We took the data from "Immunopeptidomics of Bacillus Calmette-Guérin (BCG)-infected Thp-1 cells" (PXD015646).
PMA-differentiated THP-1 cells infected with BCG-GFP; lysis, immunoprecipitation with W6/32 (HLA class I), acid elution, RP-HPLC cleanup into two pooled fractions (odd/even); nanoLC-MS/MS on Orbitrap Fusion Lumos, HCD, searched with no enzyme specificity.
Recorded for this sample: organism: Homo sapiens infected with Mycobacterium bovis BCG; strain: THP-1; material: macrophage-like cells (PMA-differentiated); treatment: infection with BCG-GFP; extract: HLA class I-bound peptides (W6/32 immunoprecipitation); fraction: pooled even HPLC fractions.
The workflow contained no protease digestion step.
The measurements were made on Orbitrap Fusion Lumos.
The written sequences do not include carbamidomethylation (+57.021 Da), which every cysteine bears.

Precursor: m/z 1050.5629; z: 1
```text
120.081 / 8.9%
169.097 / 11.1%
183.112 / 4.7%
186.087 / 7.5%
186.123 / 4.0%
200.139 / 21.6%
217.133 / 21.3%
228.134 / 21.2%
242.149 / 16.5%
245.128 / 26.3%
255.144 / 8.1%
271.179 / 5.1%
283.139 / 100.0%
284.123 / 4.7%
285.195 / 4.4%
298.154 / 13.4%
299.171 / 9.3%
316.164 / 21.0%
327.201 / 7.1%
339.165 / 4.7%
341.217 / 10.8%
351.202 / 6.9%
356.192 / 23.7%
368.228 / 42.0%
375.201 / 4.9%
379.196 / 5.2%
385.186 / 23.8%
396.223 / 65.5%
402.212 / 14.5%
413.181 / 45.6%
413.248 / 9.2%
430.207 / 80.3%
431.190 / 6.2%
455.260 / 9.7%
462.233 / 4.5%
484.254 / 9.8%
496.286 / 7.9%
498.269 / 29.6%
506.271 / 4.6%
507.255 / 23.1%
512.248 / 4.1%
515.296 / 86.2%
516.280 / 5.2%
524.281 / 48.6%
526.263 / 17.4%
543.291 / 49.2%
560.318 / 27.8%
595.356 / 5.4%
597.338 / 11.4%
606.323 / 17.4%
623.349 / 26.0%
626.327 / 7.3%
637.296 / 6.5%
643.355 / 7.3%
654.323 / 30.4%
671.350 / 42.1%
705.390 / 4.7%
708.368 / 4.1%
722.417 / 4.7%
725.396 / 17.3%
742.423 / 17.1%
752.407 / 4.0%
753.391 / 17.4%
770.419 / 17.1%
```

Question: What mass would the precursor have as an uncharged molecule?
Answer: A neutral mass of 1049.556 Da follows from (m/z − 1.00728) × 1.

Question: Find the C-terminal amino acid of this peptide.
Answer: Tyrosine, symbol Y.

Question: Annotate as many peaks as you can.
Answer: {"b2": 245.128, "b3": 316.164, "b4": 430.207, "b5": 543.291, "b6": 671.350, "b7": 770.419, "b4-NH3": 413.181, "b5-NH3": 526.263, "b6-NH3": 654.323, "b7-H2O": 752.407, "b7-NH3": 753.391, "a2": 217.133, "a4": 402.212, "a5": 515.296, "a6": 643.355, "a7": 742.423, "int PAN": 283.139, "int ANI": 299.171, "int QVV": 327.201, "int IQV": 341.217, "int NIQ": 356.192, "int PANI": 396.223, "int NIQV": 455.260, "int PANIQ": 524.281, "int PANIQV": 623.349, "imm F": 120.081}

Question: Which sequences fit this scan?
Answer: FPANIQVVY
Match probability: 99%

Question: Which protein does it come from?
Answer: Proteasome adapter and scaffold protein ECM29 (ECPAS, Q5VYK3, Homo sapiens), residues 351 to 359.

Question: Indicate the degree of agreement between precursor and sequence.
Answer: The calculated m/z comes out at 1050.5619, for an error of +1.0 ppm.

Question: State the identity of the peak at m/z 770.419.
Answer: m/z 770.419, ion b7, the first 7 residues (FPANIQV), charge 1+.